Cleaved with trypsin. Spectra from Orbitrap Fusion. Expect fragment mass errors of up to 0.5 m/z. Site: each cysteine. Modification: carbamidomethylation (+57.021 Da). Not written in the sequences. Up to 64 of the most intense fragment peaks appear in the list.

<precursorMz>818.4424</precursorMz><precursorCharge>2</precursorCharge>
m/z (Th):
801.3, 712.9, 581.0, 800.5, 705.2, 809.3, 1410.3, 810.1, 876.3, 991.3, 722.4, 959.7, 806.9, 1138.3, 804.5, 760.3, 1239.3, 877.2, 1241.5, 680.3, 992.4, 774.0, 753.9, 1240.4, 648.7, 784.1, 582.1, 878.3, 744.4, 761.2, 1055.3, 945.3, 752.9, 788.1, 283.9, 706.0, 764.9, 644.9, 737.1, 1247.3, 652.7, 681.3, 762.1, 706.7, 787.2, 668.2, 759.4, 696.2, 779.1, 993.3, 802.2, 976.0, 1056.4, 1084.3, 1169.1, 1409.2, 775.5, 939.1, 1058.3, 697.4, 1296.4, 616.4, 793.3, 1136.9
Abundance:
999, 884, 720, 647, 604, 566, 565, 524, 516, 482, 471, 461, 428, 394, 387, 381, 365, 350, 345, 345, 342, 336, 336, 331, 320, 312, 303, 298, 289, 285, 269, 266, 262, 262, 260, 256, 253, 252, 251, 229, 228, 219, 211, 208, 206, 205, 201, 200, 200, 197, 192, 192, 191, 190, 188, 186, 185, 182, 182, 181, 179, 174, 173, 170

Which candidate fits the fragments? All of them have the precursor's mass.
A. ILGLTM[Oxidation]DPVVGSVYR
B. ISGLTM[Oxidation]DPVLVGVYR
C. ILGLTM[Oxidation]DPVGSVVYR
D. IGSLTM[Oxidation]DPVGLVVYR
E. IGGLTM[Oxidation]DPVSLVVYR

A (ILGLTM[Oxidation]DPVVGSVYR).

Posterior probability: 0.99
Assigned peaks: b3 = 283.9, y5 = 581.0, y5 isotope = 582.1, b6 = 644.9, y6 = 680.3, y13++ = 705.2, b7 = 760.3, y7 = 779.1, precursor-H2O++ = 809.3, y8 = 876.3, y8 isotope = 877.2, y9 = 991.3, y9 isotope = 992.4, b10 = 1055.3, b10 isotope = 1056.4, y10 = 1138.3, y11 = 1239.3, y11 isotope = 1240.4